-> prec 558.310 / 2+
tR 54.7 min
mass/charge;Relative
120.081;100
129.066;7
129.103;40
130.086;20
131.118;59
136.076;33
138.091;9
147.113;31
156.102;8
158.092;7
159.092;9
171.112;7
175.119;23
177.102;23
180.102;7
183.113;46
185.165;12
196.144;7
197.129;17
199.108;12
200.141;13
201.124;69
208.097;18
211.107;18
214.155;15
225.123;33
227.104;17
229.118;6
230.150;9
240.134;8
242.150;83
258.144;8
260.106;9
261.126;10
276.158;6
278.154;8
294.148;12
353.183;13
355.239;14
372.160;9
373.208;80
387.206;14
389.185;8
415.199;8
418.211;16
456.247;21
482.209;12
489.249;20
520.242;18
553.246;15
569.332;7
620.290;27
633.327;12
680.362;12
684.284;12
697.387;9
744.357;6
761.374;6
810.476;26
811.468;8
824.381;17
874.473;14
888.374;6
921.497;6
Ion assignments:
  129.103 y1-H2O
  130.086 y1-NH3
  147.113 y1
  214.155 a2
  225.123 b2-NH3
  242.150 b2
  258.144 y2-H2O
  276.158 y2
  355.239 b3
  373.208 y3
  389.185 int(QIM(+15.99))
  456.247 y4-CH4SO
  520.242 y4
  569.332 y5-CH4SO
  633.327 y5
  697.387 y6-CH4SO
  744.357 y6-NH3
  761.374 y6
  810.476 y7-CH4SO
  874.473 y7
Potential peptides:
1) LQIQIM(+15.99)PEK (99%)
Molecular formula: C49H86N12O15S
Theoretical neutral mass: 1114.6056 Da
Intensity explained: 37%
Bonds covered: 7 of 8
Residues whose order the peaks leave open: L1-Q2
Probable second peptide in the scan: EVGFMAGM(+15.99)MK, 2+, precursor 558.75. Ions: b2 229.118, y2 278.154, y4 482.209, y5 553.246, y6 684.284, y8 888.374

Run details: The study covers Candida albicans and Proteus mirabilis HI4320. Sample details: strain: HI4320; medium: KBM cell culture medium; treatment: none (unconditioned medium); time: 5 h. Proteolysis was carried out with trypsin. The mass spectrometer was Q Exactive HF.